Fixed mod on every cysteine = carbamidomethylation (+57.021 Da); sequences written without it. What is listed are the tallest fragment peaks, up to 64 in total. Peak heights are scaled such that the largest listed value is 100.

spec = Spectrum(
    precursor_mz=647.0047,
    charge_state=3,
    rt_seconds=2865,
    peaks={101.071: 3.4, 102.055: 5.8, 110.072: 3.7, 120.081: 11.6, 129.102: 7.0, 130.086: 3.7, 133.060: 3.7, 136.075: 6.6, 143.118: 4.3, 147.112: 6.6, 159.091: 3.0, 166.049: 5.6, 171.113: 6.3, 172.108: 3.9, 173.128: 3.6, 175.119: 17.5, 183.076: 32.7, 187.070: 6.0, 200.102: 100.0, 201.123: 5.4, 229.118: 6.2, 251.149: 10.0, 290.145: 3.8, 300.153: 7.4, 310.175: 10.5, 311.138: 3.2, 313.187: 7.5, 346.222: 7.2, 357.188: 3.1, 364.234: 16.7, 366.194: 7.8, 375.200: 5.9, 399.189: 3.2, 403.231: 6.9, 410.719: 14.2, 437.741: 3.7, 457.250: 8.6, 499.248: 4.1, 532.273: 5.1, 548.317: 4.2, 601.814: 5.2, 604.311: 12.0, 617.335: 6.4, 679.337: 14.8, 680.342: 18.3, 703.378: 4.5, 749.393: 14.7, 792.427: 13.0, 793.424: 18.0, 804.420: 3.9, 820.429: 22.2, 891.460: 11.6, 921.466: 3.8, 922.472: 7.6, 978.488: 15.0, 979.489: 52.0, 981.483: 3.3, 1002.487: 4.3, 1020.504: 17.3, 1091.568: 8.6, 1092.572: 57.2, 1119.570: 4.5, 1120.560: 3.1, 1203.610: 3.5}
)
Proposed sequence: HLIPSSNAVESTVFFYK (firm, 99%)
Modified residues: none
Bond coverage: 12 of 16
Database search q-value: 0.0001
Measured neutral mass: 1937.992 Da
Order taken from the database: H1-L2, P4-S5, S6-N7
Annotation:
102.055  imm E
110.072  imm H
120.081  imm F
129.102  y1-H2O
130.086  y1-NH3
136.075  imm Y
147.112  y1
251.149  b2
300.153  internal-AVE
310.175  y2
346.222  b3-H2O
364.234  b3
366.194  b7-H2O++
375.200  b7++
410.719  b8++
548.317  b5
604.311  y4
617.335  b6-H2O
703.378  y5
749.393  b7
804.420  y6
820.429  b8
891.460  y7
1002.487  y8-H2O
1020.504  y8
1119.570  y9
Likely interfering peptide: AQLGEIFELDR, 2+, precursor 645.84. Ions: y1 175.119, b2 200.102, y2 290.145, b3 313.187, y3 403.231, b5 499.248, y4 532.273, y5 679.337, y6 792.427, y7 921.466, y8 978.488, y9 1091.568

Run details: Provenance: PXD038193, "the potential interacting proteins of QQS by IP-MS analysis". The sample comes from Arabidopsis thaliana. Sample conditions: material: anthers; time: flower stage 12-15; genotype: wild type; extract: anti-FLAG immunoprecipitation. Protease for the digest: trypsin. The instrument was LTQ, and the fragmentation method was HCD.